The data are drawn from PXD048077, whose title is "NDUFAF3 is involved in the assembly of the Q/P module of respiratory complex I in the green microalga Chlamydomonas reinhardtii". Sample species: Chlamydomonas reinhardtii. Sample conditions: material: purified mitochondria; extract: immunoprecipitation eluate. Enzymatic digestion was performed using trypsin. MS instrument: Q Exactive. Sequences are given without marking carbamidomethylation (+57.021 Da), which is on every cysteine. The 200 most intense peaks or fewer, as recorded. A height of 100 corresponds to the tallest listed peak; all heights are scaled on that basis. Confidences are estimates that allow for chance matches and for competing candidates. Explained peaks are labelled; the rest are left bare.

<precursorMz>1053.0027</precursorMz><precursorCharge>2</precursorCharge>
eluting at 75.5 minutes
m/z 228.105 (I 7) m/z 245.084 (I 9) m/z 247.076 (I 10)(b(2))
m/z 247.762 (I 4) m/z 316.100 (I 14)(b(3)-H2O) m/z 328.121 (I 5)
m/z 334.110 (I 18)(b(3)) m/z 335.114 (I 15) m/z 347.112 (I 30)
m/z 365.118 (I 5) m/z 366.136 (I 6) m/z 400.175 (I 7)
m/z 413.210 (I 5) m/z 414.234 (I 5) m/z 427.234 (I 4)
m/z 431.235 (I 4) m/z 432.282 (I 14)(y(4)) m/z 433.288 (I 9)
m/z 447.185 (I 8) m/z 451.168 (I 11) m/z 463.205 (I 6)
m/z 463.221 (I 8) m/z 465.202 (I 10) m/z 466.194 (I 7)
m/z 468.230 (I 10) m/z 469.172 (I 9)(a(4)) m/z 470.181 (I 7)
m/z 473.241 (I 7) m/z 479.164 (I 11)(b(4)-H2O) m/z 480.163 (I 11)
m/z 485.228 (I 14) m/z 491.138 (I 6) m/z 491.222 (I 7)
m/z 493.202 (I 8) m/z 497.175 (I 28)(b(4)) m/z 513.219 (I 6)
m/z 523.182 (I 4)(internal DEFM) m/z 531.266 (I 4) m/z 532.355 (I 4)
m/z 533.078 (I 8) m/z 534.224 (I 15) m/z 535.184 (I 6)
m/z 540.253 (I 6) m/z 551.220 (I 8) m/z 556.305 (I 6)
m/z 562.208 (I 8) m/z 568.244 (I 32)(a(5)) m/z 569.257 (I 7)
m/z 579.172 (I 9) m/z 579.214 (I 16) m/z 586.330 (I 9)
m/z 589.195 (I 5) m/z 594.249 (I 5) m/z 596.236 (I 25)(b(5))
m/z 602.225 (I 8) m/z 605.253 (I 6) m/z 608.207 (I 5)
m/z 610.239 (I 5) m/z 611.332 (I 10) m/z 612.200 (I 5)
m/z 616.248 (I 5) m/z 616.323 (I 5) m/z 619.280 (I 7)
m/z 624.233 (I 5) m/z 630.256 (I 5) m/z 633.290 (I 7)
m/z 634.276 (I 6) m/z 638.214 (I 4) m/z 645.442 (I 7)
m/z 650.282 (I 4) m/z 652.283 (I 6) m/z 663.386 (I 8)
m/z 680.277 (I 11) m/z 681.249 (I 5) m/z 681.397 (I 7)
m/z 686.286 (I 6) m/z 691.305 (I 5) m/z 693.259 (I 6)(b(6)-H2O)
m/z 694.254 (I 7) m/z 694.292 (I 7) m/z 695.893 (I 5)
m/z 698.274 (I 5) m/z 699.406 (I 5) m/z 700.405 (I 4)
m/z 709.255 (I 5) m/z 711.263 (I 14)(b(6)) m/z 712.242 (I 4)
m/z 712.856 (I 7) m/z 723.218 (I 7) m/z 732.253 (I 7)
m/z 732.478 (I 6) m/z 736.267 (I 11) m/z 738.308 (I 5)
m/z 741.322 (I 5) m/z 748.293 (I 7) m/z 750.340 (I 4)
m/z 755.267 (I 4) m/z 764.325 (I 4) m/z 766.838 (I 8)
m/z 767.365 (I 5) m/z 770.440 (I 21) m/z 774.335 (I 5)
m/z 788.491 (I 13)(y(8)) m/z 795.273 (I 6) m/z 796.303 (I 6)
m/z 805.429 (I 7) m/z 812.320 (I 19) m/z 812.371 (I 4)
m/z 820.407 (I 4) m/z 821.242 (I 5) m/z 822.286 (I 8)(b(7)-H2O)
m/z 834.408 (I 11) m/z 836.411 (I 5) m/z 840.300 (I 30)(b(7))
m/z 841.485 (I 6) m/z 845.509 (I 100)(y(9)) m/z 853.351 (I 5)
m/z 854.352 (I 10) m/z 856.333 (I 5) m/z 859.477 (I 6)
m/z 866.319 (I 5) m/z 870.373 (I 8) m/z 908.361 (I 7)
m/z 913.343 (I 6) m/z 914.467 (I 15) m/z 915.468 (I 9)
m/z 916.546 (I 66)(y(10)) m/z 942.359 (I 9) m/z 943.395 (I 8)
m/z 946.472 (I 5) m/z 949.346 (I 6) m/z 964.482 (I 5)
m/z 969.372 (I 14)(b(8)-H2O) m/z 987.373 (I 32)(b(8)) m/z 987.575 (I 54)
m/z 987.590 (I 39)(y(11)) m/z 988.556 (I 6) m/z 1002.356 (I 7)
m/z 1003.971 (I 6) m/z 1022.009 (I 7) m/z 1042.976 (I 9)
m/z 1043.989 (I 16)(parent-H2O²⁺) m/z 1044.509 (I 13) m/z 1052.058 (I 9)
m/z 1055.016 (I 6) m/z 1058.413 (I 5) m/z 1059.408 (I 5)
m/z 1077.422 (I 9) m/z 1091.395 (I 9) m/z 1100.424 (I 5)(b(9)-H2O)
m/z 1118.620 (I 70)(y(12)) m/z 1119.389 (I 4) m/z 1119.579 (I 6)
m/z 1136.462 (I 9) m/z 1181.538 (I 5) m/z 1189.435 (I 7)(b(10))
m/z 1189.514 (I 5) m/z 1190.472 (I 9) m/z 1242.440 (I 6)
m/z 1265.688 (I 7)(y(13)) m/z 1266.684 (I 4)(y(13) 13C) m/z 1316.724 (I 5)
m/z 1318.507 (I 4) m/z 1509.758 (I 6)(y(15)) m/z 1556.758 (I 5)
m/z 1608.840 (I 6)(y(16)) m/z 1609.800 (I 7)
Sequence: MDSYVDEFMAAGGSLVTLAK (near certain)
Calculated mass: 2103.9857 Da | Error: +2.5 ppm | Intensity explained: 37% | Bond coverage: 12 of 19 | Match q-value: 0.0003 | Source protein: fumarate hydratase (CHLRE_06g254400v5, A8HYA9) | Precursor neutral mass: 2103.991 Da